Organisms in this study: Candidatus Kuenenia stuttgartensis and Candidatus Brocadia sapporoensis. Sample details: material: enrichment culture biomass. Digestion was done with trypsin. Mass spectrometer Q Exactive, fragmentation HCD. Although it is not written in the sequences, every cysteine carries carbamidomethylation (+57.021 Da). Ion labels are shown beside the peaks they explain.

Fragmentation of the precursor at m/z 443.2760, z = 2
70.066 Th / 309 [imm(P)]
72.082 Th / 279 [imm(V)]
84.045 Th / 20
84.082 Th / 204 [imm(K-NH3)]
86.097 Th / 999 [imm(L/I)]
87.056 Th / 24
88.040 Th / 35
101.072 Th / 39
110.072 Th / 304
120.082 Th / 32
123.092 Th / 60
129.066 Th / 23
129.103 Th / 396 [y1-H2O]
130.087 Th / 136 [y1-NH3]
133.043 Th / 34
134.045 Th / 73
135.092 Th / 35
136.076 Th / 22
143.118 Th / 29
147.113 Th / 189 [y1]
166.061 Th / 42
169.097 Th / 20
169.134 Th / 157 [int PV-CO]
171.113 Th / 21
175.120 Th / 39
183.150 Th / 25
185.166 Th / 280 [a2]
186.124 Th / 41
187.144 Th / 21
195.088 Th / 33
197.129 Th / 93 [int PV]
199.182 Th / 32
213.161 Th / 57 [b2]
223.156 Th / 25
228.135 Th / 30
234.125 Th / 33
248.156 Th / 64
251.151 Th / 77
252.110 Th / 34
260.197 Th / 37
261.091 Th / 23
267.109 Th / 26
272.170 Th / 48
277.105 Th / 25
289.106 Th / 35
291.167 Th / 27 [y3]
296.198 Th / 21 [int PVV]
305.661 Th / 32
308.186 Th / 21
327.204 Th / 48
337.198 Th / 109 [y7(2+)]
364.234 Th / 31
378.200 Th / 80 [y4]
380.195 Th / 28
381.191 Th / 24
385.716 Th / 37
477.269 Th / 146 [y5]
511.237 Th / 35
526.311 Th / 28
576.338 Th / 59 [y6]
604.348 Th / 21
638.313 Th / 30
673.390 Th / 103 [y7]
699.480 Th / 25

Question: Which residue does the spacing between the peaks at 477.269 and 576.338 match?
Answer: gap=99.069; residue=valine (V); residue mass=99.068

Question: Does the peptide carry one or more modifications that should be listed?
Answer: Modifications to report: none.

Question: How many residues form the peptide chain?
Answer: A total of 9 residues.

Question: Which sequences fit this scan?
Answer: VIPVVSGSK (prob. 99%)

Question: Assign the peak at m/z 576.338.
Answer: You are looking at y6 at m/z 576.338, which corresponds to the last 6 residues (VVSGSK), charge 1+.